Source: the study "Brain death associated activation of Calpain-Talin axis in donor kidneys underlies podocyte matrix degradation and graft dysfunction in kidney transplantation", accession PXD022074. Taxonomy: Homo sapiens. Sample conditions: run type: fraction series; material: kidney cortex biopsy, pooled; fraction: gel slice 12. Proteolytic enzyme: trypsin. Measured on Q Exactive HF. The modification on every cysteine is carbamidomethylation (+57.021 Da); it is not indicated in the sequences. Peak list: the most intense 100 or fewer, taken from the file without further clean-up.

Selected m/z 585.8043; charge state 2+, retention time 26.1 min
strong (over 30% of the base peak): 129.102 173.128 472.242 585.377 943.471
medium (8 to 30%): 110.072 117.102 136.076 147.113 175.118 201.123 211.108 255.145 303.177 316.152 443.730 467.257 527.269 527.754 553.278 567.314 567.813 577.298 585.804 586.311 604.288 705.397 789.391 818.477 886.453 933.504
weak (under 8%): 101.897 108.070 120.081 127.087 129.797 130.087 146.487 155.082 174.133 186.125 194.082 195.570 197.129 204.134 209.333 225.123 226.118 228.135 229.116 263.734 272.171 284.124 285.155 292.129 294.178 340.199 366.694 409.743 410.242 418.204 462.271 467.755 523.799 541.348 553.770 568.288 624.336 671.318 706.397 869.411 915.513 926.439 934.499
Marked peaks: 127.087 internal GP-CO, 155.082 internal GP, 175.118 y1, 186.125 internal GK, 211.108 b2-NH3, 228.135 b2, 285.155 b3, 303.177 y3, 340.199 internal GPGK, 366.694 y6^2, 418.204 y4, 443.730 y8^2, 472.242 y9^2, 527.269 y10-H2O^2, 527.754 y10-NH3^2, 577.298 p-NH3^2, 585.804 p^2, 586.311 p^2 iso1, 604.288 y5, 789.391 y7, 886.453 y8, 926.439 y9-NH3, 943.471 y9
Sequence: VQGPGKWDGAR
Conf.: very strong, 99%
Runners-up: n/a
Molecular formula: C51H79N17O15
Calculated mass: 1169.5942 Da
Cleavages seen: 8 of 10
From protein: Flavin-containing monooxygenase 5 (FMO5, P49326)
Location: 475-485
Protein's organism: Homo sapiens
Precursor neutral mass: 1169.594 Da
Order not fixed by the main ion series: V1-Q2, G9-A10